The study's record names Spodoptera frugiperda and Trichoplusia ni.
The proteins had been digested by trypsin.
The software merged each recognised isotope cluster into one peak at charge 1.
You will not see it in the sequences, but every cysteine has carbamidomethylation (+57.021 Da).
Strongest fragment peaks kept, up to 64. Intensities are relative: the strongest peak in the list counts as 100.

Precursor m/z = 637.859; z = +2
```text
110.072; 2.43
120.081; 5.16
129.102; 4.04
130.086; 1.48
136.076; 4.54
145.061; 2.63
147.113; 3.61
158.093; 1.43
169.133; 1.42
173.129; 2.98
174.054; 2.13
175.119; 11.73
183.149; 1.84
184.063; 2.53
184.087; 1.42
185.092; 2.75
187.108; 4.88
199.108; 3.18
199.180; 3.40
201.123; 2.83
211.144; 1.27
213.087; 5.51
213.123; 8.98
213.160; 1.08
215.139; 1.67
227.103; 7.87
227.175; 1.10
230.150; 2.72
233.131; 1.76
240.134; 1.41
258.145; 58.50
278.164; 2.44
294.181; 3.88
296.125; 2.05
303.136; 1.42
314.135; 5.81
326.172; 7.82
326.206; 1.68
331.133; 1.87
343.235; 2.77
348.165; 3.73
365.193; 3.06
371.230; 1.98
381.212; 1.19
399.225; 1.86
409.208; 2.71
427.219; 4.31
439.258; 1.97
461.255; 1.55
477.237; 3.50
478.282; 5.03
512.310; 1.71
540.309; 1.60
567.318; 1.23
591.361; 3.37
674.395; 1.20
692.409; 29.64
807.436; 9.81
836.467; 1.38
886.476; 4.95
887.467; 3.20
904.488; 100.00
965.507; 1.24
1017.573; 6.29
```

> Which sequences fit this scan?
1. SGLLPDTILW[Trp->Kynurenin]R	highly likely, 90%

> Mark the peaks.
b2 145.061 | y1-NH3 158.093 | y1 175.119 | LP-CO internal 183.149 | PD-CO internal 185.092 | LL-CO internal 199.180 | LP internal 211.144 | PD internal 213.087 | TI internal 215.139 | LL internal 227.175 | a3 230.150 | b3-H2O 240.134 | b3 258.145 | PDT-H2O internal 296.125 | PDT internal 314.135 | LPD internal 326.172 | a4 343.235 | y2-NH3 348.165 | y2 365.193 | b4 371.230 | LPDT internal 427.219 | LLPD internal 439.258 | y3-NH3 461.255 | y3 478.282 | y4 591.361 | y5-H2O 674.395 | y5 692.409 | y6 807.436 | y7-H2O 886.476 | y7-NH3 887.467 | y7 904.488 | y8 1017.573

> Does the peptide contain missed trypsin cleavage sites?
There are none.

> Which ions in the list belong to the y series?
y1, y2, y3, y4, y5, y6, y7 and y8.